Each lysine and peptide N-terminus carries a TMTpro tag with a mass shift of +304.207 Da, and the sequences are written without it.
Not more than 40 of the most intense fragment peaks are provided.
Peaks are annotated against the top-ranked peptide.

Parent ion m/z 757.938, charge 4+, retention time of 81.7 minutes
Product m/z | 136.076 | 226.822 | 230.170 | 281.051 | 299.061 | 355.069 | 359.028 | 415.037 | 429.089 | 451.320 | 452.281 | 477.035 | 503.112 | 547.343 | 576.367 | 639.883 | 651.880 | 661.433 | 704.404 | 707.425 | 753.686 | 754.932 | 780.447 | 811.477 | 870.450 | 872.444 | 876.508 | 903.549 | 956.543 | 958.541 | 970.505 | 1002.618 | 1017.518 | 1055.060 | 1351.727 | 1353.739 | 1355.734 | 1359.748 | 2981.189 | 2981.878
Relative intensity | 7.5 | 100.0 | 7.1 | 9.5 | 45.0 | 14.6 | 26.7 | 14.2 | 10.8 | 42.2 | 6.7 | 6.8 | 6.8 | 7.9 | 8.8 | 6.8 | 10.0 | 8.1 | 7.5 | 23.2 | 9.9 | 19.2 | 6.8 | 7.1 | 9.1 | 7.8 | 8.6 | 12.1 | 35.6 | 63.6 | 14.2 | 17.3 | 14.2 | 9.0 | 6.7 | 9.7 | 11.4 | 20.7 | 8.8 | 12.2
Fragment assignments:
| m/z | ion |
|---|---|
| 451.32 | y1 |
| 576.37 | b5²⁺ |
| 639.88 | y8²⁺ |
| 704.40 | y9²⁺ |
| 753.69 | prec-NH3⁴⁺ |
| 754.93 | b9²⁺ |
| 811.48 | b10²⁺ |
Best match: KALTEANGDIELAIENMRK
Confidence in the match: 0.90
PTMs: only the fixed ones | Molecular formula: C113[13C]21H229N29[15N]6O40S | Theoretical neutral mass: 3027.7208 Da | Share of listed intensity explained: 15% | Cleavages seen: 5 of 18 | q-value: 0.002

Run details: The peptides result from digestion with trypsin. The peptides were measured on Orbitrap Fusion Lumos.